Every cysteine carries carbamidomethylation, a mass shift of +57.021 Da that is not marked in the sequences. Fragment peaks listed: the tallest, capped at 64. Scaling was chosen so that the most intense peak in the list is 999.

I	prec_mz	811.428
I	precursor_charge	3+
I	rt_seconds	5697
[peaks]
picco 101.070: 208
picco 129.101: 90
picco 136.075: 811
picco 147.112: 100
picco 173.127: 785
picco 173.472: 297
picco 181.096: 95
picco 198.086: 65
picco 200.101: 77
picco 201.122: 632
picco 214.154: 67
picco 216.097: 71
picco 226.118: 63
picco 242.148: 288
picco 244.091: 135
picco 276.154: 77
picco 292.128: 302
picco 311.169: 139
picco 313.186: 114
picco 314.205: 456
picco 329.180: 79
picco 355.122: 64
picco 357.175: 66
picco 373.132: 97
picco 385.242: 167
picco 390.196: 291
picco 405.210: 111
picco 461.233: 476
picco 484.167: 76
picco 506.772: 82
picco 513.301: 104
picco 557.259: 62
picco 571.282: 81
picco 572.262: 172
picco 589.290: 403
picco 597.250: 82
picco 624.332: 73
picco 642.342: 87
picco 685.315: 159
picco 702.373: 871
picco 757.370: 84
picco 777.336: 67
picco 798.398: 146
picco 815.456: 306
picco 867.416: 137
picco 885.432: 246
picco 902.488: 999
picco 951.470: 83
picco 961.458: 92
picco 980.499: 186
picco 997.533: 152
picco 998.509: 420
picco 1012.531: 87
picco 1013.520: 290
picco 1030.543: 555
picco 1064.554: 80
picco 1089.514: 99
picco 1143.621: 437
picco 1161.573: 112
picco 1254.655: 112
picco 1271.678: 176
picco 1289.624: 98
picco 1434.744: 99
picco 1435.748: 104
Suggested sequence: SILAQEDQLYQLQSILQANEK (99%)
Calculated monoisotopic mass: 2431.2595 Da
Share of listed intensity explained: 89%
Backbone bonds with an ion: 19 of 20
Source protein: Fibrinogen gamma chain-like protein (ROHU_029658, A0A498LEH5)
Organism: Labeo rohita
Annotated peaks:
y_8+	902.488
y_6+	702.373
Imm-Y	136.075
a_2+	173.127
b_2+	201.122
y_9+	1030.543
y_4+	461.233
b_3+	314.205
y_10+	1143.621
b_9+	998.509
y_5+	589.290
y_7+	815.456
YQ internal	292.128
y_3+	390.196
y_9-NH3+	1013.520
QL internal	242.148
b_8+	885.432
Imm-Q	101.070
b_9-H2O+	980.499
y_11+	1271.678
y_5-NH3+	572.262
b_4+	385.242
LQS-H2O internal	311.169
b_8-H2O+	867.416
DQ internal	244.091
LAQ internal	313.186
b_10+	1161.573
y_11-NH3+	1254.655
QLY internal	405.210
b_5+	513.301
y_12+ iso1	1435.748
y_1+	147.112
y_12+	1434.744
b_11+	1289.624
QED internal	373.132
y_1-H2O+	129.101
b_6+	642.342
y_9-H2O+	1012.531
b_7+	757.370
y_16-H2O++	951.470
y_9-H2O++	506.772
y_5-H2O+	571.282
LQS internal	329.180
y_2+	276.154
AQ internal	200.101
b_6-H2O+	624.332
QS internal	216.097
QL-CO internal	214.154
DQL internal	357.175
QS-H2O internal	198.086
QED-H2O internal	355.122

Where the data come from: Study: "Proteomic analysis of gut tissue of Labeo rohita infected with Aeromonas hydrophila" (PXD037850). Sample origin: Labeo rohita. Proteins were subjected to digestion with trypsin. Spectra from Orbitrap Fusion, fragmentation method HCD.